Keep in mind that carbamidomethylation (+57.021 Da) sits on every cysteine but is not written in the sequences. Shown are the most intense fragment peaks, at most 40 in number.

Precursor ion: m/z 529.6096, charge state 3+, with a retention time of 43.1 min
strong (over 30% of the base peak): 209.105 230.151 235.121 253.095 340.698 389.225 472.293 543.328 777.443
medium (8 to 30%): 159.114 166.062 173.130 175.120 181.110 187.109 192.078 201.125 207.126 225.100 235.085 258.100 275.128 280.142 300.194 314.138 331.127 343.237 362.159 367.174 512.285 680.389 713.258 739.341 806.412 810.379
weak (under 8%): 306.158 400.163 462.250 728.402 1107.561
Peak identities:
y1 +R	175.120
y4 +PLS	472.293
y5 +A	543.328
y6 +H	680.389
y6^2+	340.698
y7 +P	777.443
y7^2+	389.225
y11	1107.561
b2 +AH	209.105
b3 +A	280.142
b4 +S	367.174
b9	810.379
b5-H2O	462.250
a2	181.110
internal SL-CO	173.130
internal SL	201.125
internal PH-CO	207.126
internal PH	235.121
internal PHA	306.158
internal SGAD	331.127
Plausible peptides:
- AHASLSGADPHAPLSR	high
Molecular formula: C67H107N23O22
Calculated monoisotopic mass: 1585.7961 Da
From protein: PX domain-containing protein (A0A8R2C8T5)
Precursor neutral mass: 1585.807 Da
Stretches of unproven order: A1-H2, S6-D9, P13-S15

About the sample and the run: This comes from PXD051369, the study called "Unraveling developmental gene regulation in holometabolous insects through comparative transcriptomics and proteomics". The sample was prepared from Bombyx mori. Experimental condition: material: whole animal; time: egg, freshly laid (white); stage: egg. The enzyme used for digestion was trypsin. Instrument used: Orbitrap Exploris 480. Fragmentation used: HCD.